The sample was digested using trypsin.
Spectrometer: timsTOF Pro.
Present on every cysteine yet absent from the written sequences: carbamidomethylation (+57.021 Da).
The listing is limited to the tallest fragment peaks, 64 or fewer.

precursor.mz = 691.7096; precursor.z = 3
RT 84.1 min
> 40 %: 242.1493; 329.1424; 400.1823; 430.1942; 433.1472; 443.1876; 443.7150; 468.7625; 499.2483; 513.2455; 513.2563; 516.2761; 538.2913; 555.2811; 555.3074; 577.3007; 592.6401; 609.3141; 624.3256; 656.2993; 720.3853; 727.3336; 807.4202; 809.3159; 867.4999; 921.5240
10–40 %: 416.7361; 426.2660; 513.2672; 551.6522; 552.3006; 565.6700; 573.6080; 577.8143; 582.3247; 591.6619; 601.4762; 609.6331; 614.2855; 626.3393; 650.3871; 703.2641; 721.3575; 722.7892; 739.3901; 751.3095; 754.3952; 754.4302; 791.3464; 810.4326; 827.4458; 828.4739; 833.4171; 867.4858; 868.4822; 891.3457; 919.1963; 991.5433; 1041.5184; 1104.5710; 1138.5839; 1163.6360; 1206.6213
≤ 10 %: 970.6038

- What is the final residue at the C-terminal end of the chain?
  Lysine, i.e. K.

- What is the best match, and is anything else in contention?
  AQEALLQLSQALSLMETVK
Reliability: 99%

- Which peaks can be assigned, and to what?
  807.42 (y7), 400.18 (b4), 720.39 (y6), 329.14 (b3), 609.31 (b6-NH3), 867.50 (b8), 754.40 (b7), 828.47 (y15-H2O^2), 513.27 (b5), 991.54 (y9), 626.34 (b6), 1206.62 (y11), 582.32 (y16^3), 426.27 (int ALLQ)